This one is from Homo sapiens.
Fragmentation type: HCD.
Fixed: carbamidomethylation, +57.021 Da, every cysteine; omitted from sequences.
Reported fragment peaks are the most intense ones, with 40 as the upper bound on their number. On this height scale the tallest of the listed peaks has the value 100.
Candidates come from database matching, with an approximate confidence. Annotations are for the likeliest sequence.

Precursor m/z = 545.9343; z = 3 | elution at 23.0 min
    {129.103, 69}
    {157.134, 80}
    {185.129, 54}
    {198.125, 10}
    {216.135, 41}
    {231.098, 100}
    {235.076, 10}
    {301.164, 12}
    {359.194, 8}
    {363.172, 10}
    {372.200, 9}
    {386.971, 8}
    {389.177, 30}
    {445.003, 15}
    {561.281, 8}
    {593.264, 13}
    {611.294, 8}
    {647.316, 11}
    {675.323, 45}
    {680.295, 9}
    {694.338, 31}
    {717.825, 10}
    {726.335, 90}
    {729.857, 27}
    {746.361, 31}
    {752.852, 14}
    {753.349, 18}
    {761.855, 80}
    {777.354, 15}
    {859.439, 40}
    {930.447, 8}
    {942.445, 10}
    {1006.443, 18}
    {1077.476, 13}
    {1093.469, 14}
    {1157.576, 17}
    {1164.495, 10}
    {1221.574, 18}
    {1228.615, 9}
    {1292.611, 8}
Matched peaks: 231.10 -> y2, 359.19 -> y3, 593.26 -> y5, 680.30 -> y6, 777.35 -> y7, 389.18 -> y7++, 726.34 -> y13++, 761.86 -> y14++, 185.13 -> b2, 859.44 -> b8, 694.34 -> y13-CH4SO++, 717.83 -> y13-NH3++, 729.86 -> y14-CH4SO++, 752.85 -> y14-H2O++, 157.13 -> a2, 198.13 -> internal SK-H2O, 216.14 -> internal SK, 235.08 -> internal SM(ox), 301.16 -> internal SGR, 363.17 -> internal M(ox)SK, 372.20 -> internal ASGR, 753.35 -> y14-H2O++ isotope
Suggested sequence: IASGRPYNPSM(ox)SKPD [0.99]
Calculated monoisotopic mass: 1634.7723 Da; Precursor error: +5.4 ppm; Matched intensity: 69%; Bonds covered: 7 of 14; Stretches of unproven order: S3-N8, M11-S12, P14-D15